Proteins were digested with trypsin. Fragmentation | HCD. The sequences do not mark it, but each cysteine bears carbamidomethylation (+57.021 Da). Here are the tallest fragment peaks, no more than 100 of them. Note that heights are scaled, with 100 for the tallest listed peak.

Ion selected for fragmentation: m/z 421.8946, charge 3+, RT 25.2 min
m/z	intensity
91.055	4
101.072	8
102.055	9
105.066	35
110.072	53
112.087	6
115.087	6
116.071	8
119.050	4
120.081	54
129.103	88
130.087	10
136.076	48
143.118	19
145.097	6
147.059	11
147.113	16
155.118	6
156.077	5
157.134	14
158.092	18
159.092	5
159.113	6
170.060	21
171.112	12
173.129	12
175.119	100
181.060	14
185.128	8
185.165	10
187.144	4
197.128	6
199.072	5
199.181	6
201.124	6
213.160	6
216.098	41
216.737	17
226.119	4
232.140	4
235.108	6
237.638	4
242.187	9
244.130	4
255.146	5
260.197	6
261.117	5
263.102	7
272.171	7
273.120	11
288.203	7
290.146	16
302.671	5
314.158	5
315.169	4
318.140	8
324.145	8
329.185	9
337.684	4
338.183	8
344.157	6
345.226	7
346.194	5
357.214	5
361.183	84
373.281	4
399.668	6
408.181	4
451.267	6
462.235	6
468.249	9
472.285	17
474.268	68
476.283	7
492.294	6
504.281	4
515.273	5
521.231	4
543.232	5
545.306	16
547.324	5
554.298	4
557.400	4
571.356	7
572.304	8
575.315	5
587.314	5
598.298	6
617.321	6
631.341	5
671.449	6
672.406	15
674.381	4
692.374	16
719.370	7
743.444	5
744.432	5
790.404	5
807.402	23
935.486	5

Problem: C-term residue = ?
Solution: Arginine, written R.

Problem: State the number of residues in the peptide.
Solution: Number of residues: 11.

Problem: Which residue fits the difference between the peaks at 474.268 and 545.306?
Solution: For a gap of 71.038, the match is alanine (A), with residue mass 71.037.

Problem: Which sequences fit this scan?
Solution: SQLKDFALADR, 99%

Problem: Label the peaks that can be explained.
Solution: 101.072 (immonium Q), 112.087 (immonium R-NH3), 120.081 (immonium F), 157.134 (int. AL-CO), 158.092 (y1-NH3), 175.119 (y1), 185.128 (int. AL), 199.072 (b2-NH3), 216.098 (b2), 235.108 (int. DF-CO), 237.638 (y4^2+), 242.187 (int. LK), 244.130 (int. KD), 263.102 (int. DF), 273.120 (y2-NH3), 290.146 (y2), 329.185 (b3), 337.684 (y6-H2O^2+), 344.157 (y3-NH3), 357.214 (int. LKD), 361.183 (y3), 462.235 (int. KDFA), 468.249 (y8^2+), 474.268 (y4), 504.281 (int. LKDF), 545.306 (y5), 554.298 (b5-H2O), 572.304 (b5), 692.374 (y6), 719.370 (b6), 790.404 (b7), 807.402 (y7)